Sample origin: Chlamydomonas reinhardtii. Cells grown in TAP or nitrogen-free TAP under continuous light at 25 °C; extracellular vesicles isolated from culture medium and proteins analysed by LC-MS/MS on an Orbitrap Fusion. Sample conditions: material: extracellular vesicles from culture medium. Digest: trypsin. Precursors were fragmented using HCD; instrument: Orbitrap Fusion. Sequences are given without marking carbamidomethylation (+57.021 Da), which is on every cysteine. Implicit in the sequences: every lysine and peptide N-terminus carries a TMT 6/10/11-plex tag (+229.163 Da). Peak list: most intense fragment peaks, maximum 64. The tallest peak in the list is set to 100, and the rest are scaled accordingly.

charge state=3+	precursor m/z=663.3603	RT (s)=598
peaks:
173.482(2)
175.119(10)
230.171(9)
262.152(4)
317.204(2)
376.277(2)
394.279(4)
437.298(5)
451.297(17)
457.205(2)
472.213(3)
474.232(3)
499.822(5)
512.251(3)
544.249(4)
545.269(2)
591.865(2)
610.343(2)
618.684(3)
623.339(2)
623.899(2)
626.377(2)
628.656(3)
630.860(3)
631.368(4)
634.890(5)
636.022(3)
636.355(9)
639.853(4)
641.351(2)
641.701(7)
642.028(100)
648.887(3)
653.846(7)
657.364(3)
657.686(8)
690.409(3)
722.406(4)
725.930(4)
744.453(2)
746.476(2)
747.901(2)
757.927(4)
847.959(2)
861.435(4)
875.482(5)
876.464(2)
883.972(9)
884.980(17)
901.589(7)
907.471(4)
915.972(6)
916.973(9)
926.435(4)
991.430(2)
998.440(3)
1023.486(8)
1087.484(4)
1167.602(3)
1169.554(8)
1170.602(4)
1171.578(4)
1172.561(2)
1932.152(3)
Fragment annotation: {"y1+ +R": 175.119, "y4+ +PSD": 474.232, "y5+ +A": 545.269, "y10+": 1087.484, "y10++": 544.249, "b1+ +S": 317.204, "b3++ +IK": 394.279, "b4+ +N": 901.589, "b4++": 451.297, "b5++ +P": 499.822, "b7++ +PS": 591.865, "b8++ +N": 648.887, "b9++ +M(ox)": 722.406, "b10++ +A": 757.927, "b13++ +PSD": 907.471, "y4-NH3+": 457.205, "y9-CH4SO+": 926.435, "y10-CH4SO+": 1023.486, "precursor-CH4SO+++": 642.028, "precursor-H2O+++": 657.364, "precursor-NH3+++": 657.686, "intact tag": 230.171}
Possible peptides:
#1 SIKNPPSNM(ox)APSDR, probability 99%
Modified residues: oxidation on M9
Formula: C78[13C]8H144N22[15N]2O27S
Error: +1.4 ppm
Intensity explained: 55%
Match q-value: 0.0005
Organism: Chlamydomonas reinhardtii
Measured neutral mass: 1987.059 Da